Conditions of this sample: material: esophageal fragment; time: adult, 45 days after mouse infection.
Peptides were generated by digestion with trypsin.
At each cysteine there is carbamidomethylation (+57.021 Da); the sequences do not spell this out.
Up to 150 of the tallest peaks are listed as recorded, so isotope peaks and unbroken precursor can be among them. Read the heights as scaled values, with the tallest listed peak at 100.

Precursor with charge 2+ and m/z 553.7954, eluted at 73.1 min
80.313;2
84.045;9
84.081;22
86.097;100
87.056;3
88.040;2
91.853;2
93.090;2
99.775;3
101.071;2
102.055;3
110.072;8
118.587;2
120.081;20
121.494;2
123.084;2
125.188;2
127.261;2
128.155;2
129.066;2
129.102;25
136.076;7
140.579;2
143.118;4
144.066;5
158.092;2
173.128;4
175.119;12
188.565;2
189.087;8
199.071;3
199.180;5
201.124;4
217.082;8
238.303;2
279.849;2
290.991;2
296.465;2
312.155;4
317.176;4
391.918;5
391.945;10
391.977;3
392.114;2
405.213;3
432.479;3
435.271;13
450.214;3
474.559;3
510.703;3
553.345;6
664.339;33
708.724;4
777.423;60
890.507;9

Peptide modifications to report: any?
The answer is no.

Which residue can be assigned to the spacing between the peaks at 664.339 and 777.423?
Gap: 113.084 | Match: leucine or isoleucine (L/I) | Residue mass: 113.084

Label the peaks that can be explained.
86.097 L/I immonium, 87.056 N immonium, 88.040 a1, 120.081 F immonium, 158.092 y1-NH3, 175.119 y1, 189.087 a2, 199.071 b2-H2O, 217.082 b2, 312.155 b3-H2O, 435.271 y3, 664.339 y5, 777.423 y6, 890.507 y7

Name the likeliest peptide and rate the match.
{"DTILNDLFR": "99%"}